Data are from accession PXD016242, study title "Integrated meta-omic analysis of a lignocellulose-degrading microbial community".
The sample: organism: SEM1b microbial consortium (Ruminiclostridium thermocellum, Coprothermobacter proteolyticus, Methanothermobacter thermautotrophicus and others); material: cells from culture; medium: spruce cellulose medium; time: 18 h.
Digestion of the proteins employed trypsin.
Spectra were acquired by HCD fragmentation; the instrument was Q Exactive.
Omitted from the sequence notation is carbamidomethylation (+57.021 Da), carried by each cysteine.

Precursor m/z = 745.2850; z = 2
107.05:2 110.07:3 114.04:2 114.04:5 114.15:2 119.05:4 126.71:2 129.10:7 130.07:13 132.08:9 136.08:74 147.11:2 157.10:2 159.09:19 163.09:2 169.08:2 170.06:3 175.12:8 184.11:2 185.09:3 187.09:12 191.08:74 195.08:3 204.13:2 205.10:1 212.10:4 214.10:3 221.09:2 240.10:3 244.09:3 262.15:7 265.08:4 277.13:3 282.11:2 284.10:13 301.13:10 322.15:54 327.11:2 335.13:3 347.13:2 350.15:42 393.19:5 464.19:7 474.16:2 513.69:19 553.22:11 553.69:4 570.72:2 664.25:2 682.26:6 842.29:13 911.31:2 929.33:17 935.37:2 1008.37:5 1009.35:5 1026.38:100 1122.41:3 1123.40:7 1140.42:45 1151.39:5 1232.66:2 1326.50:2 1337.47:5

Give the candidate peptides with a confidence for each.
YWNPSCECMSR
Conf.: 99%

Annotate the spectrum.
immonium Y at 136.08 | internal PS-CO at 157.10 | immonium W at 159.09 | y1 at 175.12 | internal NP-CO at 184.11 | internal PS at 185.09 | internal NP at 212.10 | y2 at 262.15 | internal WN at 301.13 | a2 at 322.15 | b2 at 350.15 | y3 at 393.19 | b3 at 464.19 | internal PSCE at 474.16 | y8^2 at 513.69 | y4 at 553.22 | y9^2 at 570.72 | y5-H2O at 664.25 | y5 at 682.26 | y6 at 842.29 | y7-H2O at 911.31 | y7 at 929.33 | y8-H2O at 1008.37 | y8-NH3 at 1009.35 | y8 at 1026.38 | y9-H2O at 1122.41 | y9-NH3 at 1123.40 | y9 at 1140.42 | y10 at 1326.50

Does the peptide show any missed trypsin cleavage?
There are none.

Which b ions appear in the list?
b2 and b3.

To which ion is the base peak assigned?
The peak at m/z 1026.38 is the ion y8, which here means the last 8 residues (PSCECMSR), charge 1+.

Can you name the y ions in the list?
y1, y2, y3, y4, y5, y6, y7, y8, y9 and y10.